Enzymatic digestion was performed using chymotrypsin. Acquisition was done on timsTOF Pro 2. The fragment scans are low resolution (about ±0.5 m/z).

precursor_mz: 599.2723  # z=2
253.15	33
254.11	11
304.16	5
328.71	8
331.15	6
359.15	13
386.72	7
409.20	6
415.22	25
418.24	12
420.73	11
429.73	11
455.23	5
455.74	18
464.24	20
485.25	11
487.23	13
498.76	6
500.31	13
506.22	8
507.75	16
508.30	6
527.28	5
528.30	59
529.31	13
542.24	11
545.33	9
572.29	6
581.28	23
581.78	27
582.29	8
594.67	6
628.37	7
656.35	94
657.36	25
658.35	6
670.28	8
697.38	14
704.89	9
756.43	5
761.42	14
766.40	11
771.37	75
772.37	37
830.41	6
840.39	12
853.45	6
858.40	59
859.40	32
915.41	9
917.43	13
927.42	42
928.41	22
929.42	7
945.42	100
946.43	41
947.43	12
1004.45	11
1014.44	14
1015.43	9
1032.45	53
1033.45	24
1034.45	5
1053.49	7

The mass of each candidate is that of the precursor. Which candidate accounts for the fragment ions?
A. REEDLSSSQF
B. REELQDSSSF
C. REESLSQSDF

(B)
Matches (b and y ions) = 3 for A, 12 for B and 4 for C.

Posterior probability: 99%
Assignments:
m/z 253.15: y2 +SF
m/z 542.24: y5 +DSS
m/z 670.28: y6 +Q
m/z 415.22: b3 +REE
m/z 528.30: b4 +L
m/z 656.35: b5 +Q
m/z 328.71: b5^2+
m/z 771.37: b6 +D
m/z 858.40: b7 +S
m/z 429.73: b7^2+
m/z 945.42: b8 +S
m/z 1032.45: b9 +S
m/z 409.20: y4-H2O
m/z 840.39: b7-H2O
m/z 927.42: b8-H2O
m/z 1014.44: b9-H2O
m/z 500.31: a4
m/z 628.37: a5
m/z 830.41: a7
m/z 917.43: a8
m/z 1004.45: a9
m/z 529.31: b4 M+1
m/z 657.36: b5 M+1
m/z 772.37: b6 M+1
m/z 859.40: b7 M+1
m/z 946.43: b8 M+1
m/z 1033.45: b9 M+1